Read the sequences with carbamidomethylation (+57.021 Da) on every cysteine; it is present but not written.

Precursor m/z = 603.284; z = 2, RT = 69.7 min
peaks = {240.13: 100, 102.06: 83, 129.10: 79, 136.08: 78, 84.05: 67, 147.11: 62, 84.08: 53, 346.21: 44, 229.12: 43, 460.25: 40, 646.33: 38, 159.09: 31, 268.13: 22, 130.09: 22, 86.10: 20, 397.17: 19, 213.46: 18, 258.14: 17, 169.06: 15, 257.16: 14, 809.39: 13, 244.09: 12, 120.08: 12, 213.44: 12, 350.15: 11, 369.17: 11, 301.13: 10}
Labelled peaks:
147.11: y(1)
346.21: y(3)
460.25: y(4)
646.33: y(5)
809.39: y(6)
169.06: b(2)
268.13: b(3)
397.17: b(4)
129.10: y(1)-H2O
130.09: y(1)-NH3
257.16: y(2)-H2O
258.14: y(2)-NH3
84.05: a(1)
240.13: a(3)
369.17: a(4)
229.12: internal VE
301.13: internal WN
350.15: internal YW
84.08: K-NH3 immonium
102.06: E immonium
136.08: Y immonium
159.09: W immonium
Best match: (pyro)-QGVEYWNAQK
ID confidence: almost certain, 99%
Modified residues: cyclisation to pyroglutamate on the N-terminus | Calculated mass: 1204.5513 Da | Bond coverage: 7 of 9 | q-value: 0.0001 | Neutral mass: 1204.553 Da | Order not fixed by the main ion series: Q1-G2, A8-Q9

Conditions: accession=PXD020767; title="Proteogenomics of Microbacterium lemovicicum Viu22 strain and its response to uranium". Sample species: Microbacterium sp. LEw-1055. Experimental condition: strain: Viu22. The proteins were cleaved with trypsin. Mass spectrometer: Q Exactive HF.